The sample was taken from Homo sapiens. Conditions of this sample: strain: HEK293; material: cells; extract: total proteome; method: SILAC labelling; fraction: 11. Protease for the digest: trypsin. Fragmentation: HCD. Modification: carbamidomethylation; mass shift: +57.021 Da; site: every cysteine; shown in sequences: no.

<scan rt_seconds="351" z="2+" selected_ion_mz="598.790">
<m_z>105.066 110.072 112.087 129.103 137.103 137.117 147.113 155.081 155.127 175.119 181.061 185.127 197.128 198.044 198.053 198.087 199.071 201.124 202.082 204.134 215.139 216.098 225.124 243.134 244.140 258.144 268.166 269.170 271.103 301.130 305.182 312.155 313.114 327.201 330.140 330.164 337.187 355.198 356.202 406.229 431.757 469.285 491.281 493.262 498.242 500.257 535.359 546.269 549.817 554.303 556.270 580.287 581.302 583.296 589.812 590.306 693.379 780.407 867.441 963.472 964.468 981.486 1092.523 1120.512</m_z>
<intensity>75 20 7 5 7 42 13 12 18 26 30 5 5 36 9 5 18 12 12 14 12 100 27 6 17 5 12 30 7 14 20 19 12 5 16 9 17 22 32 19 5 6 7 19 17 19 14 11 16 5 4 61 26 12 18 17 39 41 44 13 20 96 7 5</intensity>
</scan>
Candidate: SQNSSISSTTGK (99%)
Share of listed intensity explained: 41%
Bonds covered: 9 of 11
Peak labels:
147.11  y1
204.13  y2
305.18  y3
406.23  y4
493.26  y5
693.38  y7
780.41  y8
867.44  y9
981.49  y10
216.10  b2
330.14  b3
129.10  y1-H2O
963.47  y10-H2O
964.47  y10-NH3
1092.52  y11-NH3
546.27  y11-H2O++
198.09  b2-H2O
199.07  b2-NH3
313.11  b3-NH3
201.12  int SI
202.08  int NS